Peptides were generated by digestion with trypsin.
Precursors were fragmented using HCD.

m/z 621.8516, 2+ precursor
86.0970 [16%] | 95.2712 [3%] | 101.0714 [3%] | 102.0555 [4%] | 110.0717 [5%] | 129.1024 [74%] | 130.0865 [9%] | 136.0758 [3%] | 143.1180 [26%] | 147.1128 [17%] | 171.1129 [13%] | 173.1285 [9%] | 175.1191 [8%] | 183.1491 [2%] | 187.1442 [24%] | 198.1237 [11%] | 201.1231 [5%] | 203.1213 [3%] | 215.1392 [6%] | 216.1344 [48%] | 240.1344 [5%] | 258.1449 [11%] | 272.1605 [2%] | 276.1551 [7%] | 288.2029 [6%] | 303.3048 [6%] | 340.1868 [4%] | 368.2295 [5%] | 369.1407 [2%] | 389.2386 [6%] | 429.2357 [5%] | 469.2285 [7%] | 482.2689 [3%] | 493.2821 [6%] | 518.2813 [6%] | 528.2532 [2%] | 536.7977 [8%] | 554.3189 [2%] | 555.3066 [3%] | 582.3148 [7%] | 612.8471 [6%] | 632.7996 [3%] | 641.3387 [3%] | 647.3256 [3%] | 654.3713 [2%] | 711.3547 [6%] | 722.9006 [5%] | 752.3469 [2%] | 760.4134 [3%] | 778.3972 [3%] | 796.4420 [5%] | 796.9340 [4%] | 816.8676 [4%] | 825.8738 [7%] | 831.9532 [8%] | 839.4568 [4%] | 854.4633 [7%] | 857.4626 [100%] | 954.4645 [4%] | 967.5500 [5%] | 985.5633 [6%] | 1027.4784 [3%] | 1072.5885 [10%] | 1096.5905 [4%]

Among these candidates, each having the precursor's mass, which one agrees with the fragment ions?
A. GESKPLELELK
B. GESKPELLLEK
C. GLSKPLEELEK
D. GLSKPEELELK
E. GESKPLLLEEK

GLSKPLEELEK, listed as C.

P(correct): 99%
Peaks accounted for:
ion	m/z
immonium L/I	86.0970
immonium E	102.0555
y1-H2O+	129.1024
y1-NH3+	130.0865
a2+	143.1180
y1+	147.1128
b2+	171.1129
internal LS-CO	173.1285
internal SK-H2O	198.1237
internal LS	201.1231
internal SK	216.1344
b3-H2O+	240.1344
b3+	258.1449
y2+	276.1551
internal PLE	340.1868
b4-H2O+	368.2295
y3+	389.2386
y7++	429.2357
internal PLEE	469.2285
y8++	493.2821
y4+	518.2813
y9++	536.7977
internal PLEEL	582.3148
precursor-H2O++	612.8471
y5+	647.3256
internal PLEELE	711.3547
y6+	760.4134
y7-H2O+	839.4568
b8+	854.4633
y7+	857.4626
b9+	967.5500
y8+	985.5633
y9+	1072.5885
b10+	1096.5905